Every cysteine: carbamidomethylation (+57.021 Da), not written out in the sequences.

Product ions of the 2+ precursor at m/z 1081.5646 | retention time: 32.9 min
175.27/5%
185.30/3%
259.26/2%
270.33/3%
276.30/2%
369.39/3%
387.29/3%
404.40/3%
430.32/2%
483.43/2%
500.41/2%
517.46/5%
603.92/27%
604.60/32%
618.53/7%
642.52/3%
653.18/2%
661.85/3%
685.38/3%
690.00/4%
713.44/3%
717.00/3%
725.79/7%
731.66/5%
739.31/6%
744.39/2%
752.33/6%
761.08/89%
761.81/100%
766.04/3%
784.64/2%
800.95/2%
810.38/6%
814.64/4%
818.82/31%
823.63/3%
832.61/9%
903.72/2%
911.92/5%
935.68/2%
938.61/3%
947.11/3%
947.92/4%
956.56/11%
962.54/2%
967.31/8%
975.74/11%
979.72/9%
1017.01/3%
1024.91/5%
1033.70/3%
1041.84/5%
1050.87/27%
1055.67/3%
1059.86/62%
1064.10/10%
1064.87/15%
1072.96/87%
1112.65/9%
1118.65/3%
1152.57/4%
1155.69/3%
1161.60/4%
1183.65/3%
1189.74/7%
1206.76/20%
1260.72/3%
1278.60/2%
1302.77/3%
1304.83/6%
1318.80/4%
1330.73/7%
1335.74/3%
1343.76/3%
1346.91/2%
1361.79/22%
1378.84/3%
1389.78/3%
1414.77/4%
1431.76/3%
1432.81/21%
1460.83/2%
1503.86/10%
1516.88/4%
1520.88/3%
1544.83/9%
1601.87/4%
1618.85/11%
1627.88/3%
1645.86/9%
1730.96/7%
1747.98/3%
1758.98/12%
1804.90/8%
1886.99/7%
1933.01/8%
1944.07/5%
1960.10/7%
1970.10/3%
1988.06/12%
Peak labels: 175.27: y_1 +R, 276.30: y_2 +T, 404.40: y_3 +Q, 517.46: y_4 +L, 618.53: y_5 +T, 731.66: y_6 +L, 832.61: y_7 +T, 979.72: y_8 +F, 1050.87: y_9 +A, 1206.76: y_10 +R, 603.92: y_10++, 1378.84: y_12 +GD, 690.00: y_12++, 1520.88: y_14 +AA, 761.08: y_14++, 818.82: y_15++ +D, 947.11: y_18++ +AGE, 975.74: y_19++ +G, 270.33: b_3 +LVG, 642.52: b_7, 713.44: b_8 +A, 956.56: b_11 +AGD, 1112.65: b_12 +R, 1183.65: b_13 +A, 1330.73: b_14 +F, 1431.76: b_15 +T, 1544.83: b_16 +L, 1645.86: b_17 +T, 1758.98: b_18 +L, 1886.99: b_19 +Q, 1988.06: b_20 +T, 259.26: y_2-NH3, 387.29: y_3-NH3, 500.41: y_4-NH3, 962.54: y_8-NH3, 1033.70: y_9-NH3, 1189.74: y_10-NH3, 1304.83: y_11-NH3, 1361.79: y_12-NH3, 1432.81: y_13-NH3, 1503.86: y_14-NH3, 1618.85: y_15-NH3, 1747.98: y_16-NH3, 1804.90: y_17-NH3, 1933.01: y_19-NH3, 1414.77: b_15-NH3, 1627.88: b_17-H2O, 1970.10: b_20-H2O, 185.30: a_2, 685.38: a_8, 1155.69: a_13, 1302.77: a_14, 1516.88: a_16, 1730.96: a_18, 1960.10: a_20, 1072.96: p-H2O++
Hits:
1) LVGAGEDAAGDRAFTLTLQTR, very high, 99%
Mods: none; Precursor mass error: +0.9 ppm; Intensity explained: 62%; Observed mass: 2161.115 Da; Order not shown by the fragments: L1-V2, A4-E6, G10-D11

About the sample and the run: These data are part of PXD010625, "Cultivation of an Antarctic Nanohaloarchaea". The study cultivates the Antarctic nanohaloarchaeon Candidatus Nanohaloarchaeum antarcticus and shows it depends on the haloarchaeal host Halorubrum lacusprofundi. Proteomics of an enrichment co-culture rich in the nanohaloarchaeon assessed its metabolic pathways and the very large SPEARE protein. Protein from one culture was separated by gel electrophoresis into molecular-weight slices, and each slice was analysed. Sample conditions: run type: fraction series; organism: Candidatus Nanohaloarchaeum antarcticus with Halorubrum lacusprofundi (enrichment co-culture); material: cells (whole cell protein extract); extract: SDS-PAGE gel slice, in-gel trypsin digest; fraction: gel slice 52-95 kDa. Digest: trypsin. For these measurements the instrument was Orbitrap Fusion Lumos. The fragment scans are low resolution (about ±0.5 m/z).